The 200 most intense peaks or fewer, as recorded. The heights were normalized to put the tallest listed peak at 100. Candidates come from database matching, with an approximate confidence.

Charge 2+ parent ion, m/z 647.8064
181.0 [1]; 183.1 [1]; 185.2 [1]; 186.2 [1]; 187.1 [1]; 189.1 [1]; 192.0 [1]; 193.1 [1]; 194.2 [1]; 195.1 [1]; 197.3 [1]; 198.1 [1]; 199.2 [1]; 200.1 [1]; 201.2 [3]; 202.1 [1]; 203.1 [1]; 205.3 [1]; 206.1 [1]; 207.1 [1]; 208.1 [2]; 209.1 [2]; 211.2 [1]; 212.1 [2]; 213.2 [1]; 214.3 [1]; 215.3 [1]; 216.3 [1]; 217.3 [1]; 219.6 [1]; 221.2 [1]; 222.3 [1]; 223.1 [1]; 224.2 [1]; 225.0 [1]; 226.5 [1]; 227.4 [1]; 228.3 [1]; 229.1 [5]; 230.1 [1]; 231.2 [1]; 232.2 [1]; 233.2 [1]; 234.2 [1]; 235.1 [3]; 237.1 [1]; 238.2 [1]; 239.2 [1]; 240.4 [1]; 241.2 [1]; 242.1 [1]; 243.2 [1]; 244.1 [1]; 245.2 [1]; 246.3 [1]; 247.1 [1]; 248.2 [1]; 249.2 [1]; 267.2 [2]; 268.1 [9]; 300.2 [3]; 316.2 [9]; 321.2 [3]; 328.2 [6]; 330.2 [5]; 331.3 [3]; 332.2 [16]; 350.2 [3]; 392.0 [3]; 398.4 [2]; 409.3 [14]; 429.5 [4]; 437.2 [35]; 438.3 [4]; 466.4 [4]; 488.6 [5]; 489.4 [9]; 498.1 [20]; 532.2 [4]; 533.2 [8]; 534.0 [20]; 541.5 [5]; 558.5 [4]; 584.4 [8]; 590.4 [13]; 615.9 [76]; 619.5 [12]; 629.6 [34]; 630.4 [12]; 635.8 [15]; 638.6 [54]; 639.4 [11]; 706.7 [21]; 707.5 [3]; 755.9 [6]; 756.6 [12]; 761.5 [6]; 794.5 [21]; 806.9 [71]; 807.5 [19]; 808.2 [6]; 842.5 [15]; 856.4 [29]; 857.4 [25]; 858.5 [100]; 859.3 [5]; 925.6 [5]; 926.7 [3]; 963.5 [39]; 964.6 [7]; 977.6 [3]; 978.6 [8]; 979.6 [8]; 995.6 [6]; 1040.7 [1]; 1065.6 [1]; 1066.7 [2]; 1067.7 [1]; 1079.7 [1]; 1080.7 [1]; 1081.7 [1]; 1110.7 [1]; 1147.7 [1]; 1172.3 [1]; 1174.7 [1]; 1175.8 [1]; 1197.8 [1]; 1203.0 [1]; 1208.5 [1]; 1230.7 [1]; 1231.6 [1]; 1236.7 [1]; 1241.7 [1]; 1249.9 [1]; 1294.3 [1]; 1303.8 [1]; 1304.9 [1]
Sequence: DIAHPINSDM[Oxidation]R[Label:13C(6)15N(4)] (confident, 99%)
PTMs: oxidation on M10 and a heavy SILAC label on R11
Calculated monoisotopic mass: 1293.6011 Da
Matched intensity: 42%
Backbone bonds with an ion: 5 of 10
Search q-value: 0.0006
Species: Staphylococcus aureus
Precursor neutral mass: 1293.598 Da
Assignments:
201.2  a2
229.1  b2
300.2  b3
332.2  y2
409.3  a4
437.2  b4
438.3  b4 M+1
489.4  y8-18^2
498.1  y8^2
534.0  y9^2 or y4
590.4  y10^2
619.5  a6
638.6  p-18^2
858.5  y7
859.3  y7 M+1
963.5  b9
964.6  b9 M+1
977.6  y8-18
978.6  y8-17
995.6  y8
1066.7  y9
1067.7  y9 M+1

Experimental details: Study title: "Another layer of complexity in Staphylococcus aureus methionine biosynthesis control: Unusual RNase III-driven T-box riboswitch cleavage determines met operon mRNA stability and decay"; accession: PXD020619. Source species: Staphylococcus aureus subsp. aureus str. Newman. Recorded for this sample: strain: Newman; material: cells; medium: chemically defined medium without methionine; treatment: methionine addition after methionine deprivation; dose: 10 mM methionine. The sample was digested using trypsin. Fragment m/z values are accurate only to about 0.5.